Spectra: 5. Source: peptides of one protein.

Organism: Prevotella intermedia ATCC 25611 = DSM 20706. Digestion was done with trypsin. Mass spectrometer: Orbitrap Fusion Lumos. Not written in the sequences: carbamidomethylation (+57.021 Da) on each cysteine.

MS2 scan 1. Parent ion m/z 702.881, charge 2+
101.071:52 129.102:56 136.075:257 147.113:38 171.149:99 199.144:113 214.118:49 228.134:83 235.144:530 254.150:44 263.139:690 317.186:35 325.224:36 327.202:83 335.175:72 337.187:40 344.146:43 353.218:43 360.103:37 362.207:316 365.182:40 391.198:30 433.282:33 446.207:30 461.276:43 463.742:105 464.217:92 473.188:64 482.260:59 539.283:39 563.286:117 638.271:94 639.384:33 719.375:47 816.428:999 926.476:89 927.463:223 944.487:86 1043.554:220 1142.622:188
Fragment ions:
mz,ion
147.11,y1
335.18,y3
464.22,y4
563.29,y5
719.38,y7
816.43,y8
944.49,y9
1043.55,y10
1142.62,y11
263.14,b2
362.21,b3
461.28,b4
129.10,y1-H2O
446.21,y4-H2O
926.48,y9-H2O
927.46,y9-NH3
463.74,y9-H2O++
235.14,a2
433.28,a4
171.15,int VV-CO
199.14,int VV
228.13,int VQ
254.15,int PGV
327.20,int VVQ
353.22,int PGVV
482.26,int PGVVE
539.28,int PGVVEG
101.07,Imm-Q
136.08,Imm-Y
Ranking: {"YVVVQPGVVEGMK": "99%"}

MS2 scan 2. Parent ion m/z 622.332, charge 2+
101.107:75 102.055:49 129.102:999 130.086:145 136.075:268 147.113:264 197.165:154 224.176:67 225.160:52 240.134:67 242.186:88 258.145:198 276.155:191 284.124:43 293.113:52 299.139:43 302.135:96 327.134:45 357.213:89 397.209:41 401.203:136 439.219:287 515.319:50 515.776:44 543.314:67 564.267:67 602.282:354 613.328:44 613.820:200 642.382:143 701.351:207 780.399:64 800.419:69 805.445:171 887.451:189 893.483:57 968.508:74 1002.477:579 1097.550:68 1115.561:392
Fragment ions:
mz,ion
147.11,y1
276.16,y2
439.22,y3
602.28,y4
701.35,y5
800.42,y6
887.45,y7
1002.48,y8
1115.56,y9
242.19,b2
357.21,b3
543.31,b5
642.38,b6
805.45,b7
968.51,b8
1097.55,b9
129.10,y1-H2O
130.09,y1-NH3
258.15,y2-H2O
224.18,b2-H2O
225.16,b2-NH3
101.11,a1
515.32,a5
613.33,parent-H2O++
613.82,parent-NH3++
284.12,int DSV-H2O
293.11,int YE
299.14,int YY-CO
302.14,int DSV
327.13,int YY
401.20,int DSVV
102.06,Imm-E
136.08,Imm-Y
Ranking: {"KLDSVVYYEK": "99%"}

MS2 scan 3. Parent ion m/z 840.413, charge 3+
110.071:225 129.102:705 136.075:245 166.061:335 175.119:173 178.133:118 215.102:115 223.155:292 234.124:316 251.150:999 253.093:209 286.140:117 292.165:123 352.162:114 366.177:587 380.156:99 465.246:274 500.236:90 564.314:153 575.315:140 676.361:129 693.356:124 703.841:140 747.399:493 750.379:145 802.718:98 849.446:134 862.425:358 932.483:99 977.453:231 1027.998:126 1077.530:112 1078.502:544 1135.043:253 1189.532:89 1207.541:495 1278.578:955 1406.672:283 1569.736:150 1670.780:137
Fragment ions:
mz,ion
175.12,y1
575.32,y5
676.36,y6
747.40,y7
862.43,y8
977.45,y9
1078.50,y10
1207.54,y11
1278.58,y12
1406.67,y13
703.84,y13++
1569.74,y14
1670.78,y15
1028.00,y19++
1077.53,y20++
1135.04,y21++
802.72,y22+++
251.15,b2
366.18,b3
465.25,b4
564.31,b5
693.36,b6
750.38,b7
849.45,b8
1189.53,y11-H2O
932.48,b9-H2O
223.16,a2
215.10,int DV
253.09,int HD
286.14,int VEG
292.17,int YK
352.16,int HDV
110.07,Imm-H
136.08,Imm-Y
Ranking: {"LHDVVEGVTYKAETDDATGLTER": "99%"}

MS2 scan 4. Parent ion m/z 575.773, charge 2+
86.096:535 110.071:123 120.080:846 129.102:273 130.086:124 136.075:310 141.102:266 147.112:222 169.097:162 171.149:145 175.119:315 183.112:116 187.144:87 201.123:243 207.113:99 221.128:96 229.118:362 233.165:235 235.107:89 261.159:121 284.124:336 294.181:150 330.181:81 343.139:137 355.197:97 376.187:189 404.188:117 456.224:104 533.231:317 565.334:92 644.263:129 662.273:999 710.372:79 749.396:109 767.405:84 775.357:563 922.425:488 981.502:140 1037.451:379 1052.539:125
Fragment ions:
mz,ion
175.12,y1
404.19,y3
533.23,y4
662.27,y5
775.36,y6
922.43,y7
1037.45,y8
229.12,b2
376.19,b3
644.26,y5-H2O
201.12,a2
233.17,int FL-CO
261.16,int FL
86.10,Imm-L/I
120.08,Imm-F
Ranking: {"LDFLEENDR": "99%"}

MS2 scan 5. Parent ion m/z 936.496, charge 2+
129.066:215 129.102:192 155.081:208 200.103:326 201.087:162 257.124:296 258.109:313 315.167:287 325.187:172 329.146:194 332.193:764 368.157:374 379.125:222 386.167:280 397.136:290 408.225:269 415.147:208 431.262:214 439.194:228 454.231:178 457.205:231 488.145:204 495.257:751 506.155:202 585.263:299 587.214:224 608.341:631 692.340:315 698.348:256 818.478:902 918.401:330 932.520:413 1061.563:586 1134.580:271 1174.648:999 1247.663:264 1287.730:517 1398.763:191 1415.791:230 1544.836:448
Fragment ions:
mz,ion
408.23,y3
495.26,y4
608.34,y5
818.48,y7
932.52,y8
1061.56,y9
1174.65,y10
1287.73,y11
1415.79,y12
129.07,b2
200.10,b3
329.15,b4
386.17,b5
457.21,b6
585.26,b7
698.35,b8
129.10,y1-H2O
1398.76,y12-NH3
368.16,b5-H2O
439.19,b6-H2O
201.09,int AE
257.12,int GAQ
258.11,int GAE
315.17,int LSN
325.19,int NPI
454.23,int IENP
Ranking: {"AGAEGAQIIENPILSNFK": "99%"}

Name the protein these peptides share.
DNA-directed RNA polymerase subunit beta' (rpoC, A0A2G9IHY2).

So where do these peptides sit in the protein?
KLDSVVYYEK (130-139), YVVVQPGVVEGMK (140-152), AGAEGAQIIENPILSNFK (758-775), LHDVVEGVTYKAETDDATGLTER (1053-1075), LDFLEENDR (1298-1306).

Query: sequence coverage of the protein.
They cover 73 of 1454 residues (5%).